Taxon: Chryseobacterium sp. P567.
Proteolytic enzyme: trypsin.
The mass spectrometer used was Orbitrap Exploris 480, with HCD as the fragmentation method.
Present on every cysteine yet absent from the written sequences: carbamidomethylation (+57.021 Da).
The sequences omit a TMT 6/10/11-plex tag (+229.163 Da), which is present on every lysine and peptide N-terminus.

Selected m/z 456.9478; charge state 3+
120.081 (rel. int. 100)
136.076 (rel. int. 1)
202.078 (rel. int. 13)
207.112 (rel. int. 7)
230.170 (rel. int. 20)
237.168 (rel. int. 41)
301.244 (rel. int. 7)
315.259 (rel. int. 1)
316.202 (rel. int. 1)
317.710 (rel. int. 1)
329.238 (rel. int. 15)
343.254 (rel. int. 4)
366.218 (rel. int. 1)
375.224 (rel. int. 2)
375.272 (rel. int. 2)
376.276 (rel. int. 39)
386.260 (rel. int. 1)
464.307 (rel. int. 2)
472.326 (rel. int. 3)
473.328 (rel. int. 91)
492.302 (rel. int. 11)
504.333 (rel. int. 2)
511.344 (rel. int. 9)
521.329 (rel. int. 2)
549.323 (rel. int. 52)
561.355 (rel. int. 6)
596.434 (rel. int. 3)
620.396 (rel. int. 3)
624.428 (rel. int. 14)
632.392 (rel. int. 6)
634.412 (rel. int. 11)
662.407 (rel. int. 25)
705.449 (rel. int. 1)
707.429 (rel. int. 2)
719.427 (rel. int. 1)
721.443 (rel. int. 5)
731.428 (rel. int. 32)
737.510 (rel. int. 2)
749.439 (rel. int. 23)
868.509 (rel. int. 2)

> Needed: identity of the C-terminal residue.
Residue: lysine (K).

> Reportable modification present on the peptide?
Modifications to report: none.

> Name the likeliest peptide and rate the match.
* VYGISFPK | near certain, 99%

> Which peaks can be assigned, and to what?
ion	m/z
F immonium	120.081
y(2)	473.328
b(3)	549.323
y(2)++	237.168
y(1)	376.276
b(5)-H2O	731.428
b(4)	662.407
b(5)	749.439
tag ion	230.170
b(1)	329.238
a(4)	634.412
b(2)	492.302
a(1)	301.244
a(5)	721.443
y(3)	620.396
y(4)	707.429
a(2)	464.307
a(3)	521.329
Y immonium	136.076

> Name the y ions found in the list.
y1, y2, y3 and y4.

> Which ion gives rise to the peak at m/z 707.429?
The ion at m/z 707.429 is y(4), corresponding to the last 4 residues (SFPK), charge 1+.